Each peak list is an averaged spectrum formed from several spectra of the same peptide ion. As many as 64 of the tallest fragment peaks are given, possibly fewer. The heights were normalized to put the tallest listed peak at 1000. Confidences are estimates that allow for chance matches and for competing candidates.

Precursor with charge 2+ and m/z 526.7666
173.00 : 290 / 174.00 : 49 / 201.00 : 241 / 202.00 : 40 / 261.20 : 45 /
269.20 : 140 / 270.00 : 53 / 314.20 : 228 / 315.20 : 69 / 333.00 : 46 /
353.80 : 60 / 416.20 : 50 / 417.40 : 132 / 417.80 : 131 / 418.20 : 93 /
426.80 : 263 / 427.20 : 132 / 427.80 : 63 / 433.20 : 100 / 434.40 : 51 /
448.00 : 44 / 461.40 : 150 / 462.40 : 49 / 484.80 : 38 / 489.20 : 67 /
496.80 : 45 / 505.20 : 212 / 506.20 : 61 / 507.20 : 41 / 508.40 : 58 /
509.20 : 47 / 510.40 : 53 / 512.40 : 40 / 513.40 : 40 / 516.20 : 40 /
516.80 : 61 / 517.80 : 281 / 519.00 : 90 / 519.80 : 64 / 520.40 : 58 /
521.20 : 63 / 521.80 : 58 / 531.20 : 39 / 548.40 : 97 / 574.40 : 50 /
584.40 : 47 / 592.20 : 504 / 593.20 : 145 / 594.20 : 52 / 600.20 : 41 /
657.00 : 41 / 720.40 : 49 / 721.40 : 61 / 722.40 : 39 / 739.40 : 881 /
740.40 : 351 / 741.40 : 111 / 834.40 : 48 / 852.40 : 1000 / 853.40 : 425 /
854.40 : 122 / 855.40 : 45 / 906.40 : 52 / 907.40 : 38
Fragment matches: y5 = 505.20 | y6 = 592.20 | y7 = 739.40 | y8 = 852.40 | y8^2 = 426.80 | b2 = 201.00 | b3 = 314.20 | b4 = 461.40 | b5 = 548.40 | b7 = 720.40 | b9 = 906.40 | y7-H2O = 721.40 | y8-H2O = 834.40 | y8-H2O^2 = 417.80 | a2 = 173.00 | a4 = 433.20 | p-H2O^2 = 517.80 | b4 13C = 462.40 | y5 13C = 506.20 | y6 13C = 593.20 | y7 13C = 740.40 | y8 13C = 853.40 | b9 13C = 907.40
Proposed sequence: SLLFSGDGEK [0.99]
PTMs: none
Formula: C46H73N11O17
Calculated mass: 1051.5186 Da
Explained intensity: 69%
Backbone bonds with an ion: 6 of 9
Residues whose order the peaks leave open: S1-L2, G6-D7, G8-E9

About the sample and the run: The sample comes from Danio rerio. Fragmentation technique: CID. Expect fragment mass errors of up to 0.5 m/z.